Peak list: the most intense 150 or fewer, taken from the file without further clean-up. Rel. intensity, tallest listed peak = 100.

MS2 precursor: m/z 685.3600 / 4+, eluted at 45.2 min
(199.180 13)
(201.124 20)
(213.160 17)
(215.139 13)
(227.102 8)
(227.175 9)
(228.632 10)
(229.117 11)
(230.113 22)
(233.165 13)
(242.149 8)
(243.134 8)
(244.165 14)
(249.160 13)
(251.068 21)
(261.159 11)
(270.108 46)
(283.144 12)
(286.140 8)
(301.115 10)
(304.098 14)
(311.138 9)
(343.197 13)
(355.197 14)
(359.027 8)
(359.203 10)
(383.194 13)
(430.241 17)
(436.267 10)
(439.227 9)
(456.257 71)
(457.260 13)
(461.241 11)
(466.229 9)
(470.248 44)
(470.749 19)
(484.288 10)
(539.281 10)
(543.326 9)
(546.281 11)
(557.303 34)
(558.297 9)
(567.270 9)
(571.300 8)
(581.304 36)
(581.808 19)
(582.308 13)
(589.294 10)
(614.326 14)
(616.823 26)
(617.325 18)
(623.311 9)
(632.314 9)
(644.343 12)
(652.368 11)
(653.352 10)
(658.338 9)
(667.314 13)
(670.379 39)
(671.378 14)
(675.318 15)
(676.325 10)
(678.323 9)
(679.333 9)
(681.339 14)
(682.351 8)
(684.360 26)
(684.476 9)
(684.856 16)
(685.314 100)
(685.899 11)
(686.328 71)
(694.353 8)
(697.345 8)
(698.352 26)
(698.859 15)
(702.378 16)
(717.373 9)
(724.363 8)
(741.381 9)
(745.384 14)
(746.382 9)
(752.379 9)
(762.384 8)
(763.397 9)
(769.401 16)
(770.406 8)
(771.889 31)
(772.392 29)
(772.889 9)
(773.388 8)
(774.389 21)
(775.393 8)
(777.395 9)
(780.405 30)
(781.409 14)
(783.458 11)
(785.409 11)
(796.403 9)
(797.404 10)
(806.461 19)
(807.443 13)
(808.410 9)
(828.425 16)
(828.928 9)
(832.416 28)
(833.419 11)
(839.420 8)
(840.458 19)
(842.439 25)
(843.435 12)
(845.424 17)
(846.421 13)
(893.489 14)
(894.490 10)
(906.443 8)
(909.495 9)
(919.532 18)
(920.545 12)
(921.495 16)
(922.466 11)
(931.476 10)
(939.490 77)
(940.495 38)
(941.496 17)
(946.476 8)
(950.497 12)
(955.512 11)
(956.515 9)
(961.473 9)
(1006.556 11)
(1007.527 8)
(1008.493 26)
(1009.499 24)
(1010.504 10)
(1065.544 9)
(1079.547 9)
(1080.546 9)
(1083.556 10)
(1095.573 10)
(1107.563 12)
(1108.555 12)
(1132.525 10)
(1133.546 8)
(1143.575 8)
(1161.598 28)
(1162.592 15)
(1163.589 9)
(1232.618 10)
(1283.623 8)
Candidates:
  TQLVDLIGDQLFYAPSHAVADIHSK [very high]
Modified residues: none
Elemental formula: C124H192N32O38
Error: +1.2 ppm
Bonds covered: 12 of 24
Observed mass: 2737.411 Da
Explained peaks: [(230.113, "b2"), (242.149, "int(AVA)"), (286.140, "int(IGD)"), (301.115, "int(GDQ)"), (343.197, "b3"), (484.288, "y4"), (539.281, "b5-H2O"), (581.304, "y11++"), (581.808, "y11++ iso1"), (582.308, "y11++ iso2"), (616.823, "y12++"), (617.325, "y12++ iso1"), (652.368, "b6-H2O"), (653.352, "b6-NH3"), (670.379, "b6"), (671.378, "b6 iso1"), (698.352, "y13++"), (698.859, "y13++ iso1"), (771.889, "y14++"), (772.392, "y14++ iso1"), (772.889, "y14++ iso2"), (773.388, "y14++ iso3"), (783.458, "b7"), (828.425, "y15++"), (828.928, "y15++ iso1"), (840.458, "y8"), (955.512, "b9"), (956.515, "b9 iso1"), (1065.544, "b10-H2O"), (1083.556, "b10"), (1143.575, "y11-H2O"), (1161.598, "y11"), (1162.592, "y11 iso1"), (1163.589, "y11 iso2")]

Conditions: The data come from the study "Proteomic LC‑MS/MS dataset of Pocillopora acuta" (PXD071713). The biological material was derived from Pocillopora acuta. The sample: material: whole larvae (pool of 10); time: stage 4 settler. The proteins underwent trypsin digestion. Instrument: Q Exactive HF; fragmentation: HCD.